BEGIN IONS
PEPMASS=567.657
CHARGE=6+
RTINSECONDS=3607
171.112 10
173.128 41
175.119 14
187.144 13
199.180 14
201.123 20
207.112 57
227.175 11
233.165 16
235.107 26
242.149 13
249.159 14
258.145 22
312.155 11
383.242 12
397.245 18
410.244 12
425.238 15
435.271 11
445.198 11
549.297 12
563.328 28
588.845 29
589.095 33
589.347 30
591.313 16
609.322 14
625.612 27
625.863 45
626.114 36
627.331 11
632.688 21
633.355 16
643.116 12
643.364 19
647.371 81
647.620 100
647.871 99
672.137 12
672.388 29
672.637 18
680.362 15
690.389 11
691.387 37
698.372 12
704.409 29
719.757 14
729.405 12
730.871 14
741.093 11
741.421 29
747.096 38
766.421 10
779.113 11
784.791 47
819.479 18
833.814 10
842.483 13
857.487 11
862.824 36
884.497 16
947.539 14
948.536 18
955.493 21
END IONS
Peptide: ESLITTAVSFLQNTKVRHTTLIQKQQFLR 90%
PTMs: none
Molecular formula: C152H254N44O44
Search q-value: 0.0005
Source protein: Peroxisomal membrane protein PEX14 (Pex14, Q9VPB8)
Protein positions: 35-63
Neutral mass: 3399.898 Da
Explained peaks: 175.119 y(1) +R | 435.271 y(3) +FL | 563.328 y(4) +Q | 691.387 y(5) +Q | 819.479 y(6) +K | 410.244 y(6)++ | 947.539 y(7) +Q | 704.409 y(17)+++ | 747.096 y(18)+++ +Q | 784.791 y(19)+++ +L | 833.814 y(20)+++ +F | 862.824 y(21)+++ +S | 312.155 b(3)-H2O | 425.238 b(4)-H2O | 627.331 b(6)-H2O | 698.372 b(7)-H2O | 258.145 internal AVS

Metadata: The sample material stems from Drosophila melanogaster. Conditions of this sample: material: ovary; genotype: transgenic Zucchini-TurboID; treatment: bait: Zucchini-TurboID; extract: streptavidin-enriched biotinylated peptides. Protease for the digest: trypsin. Precursors were fragmented using HCD; instrument: Orbitrap Eclipse.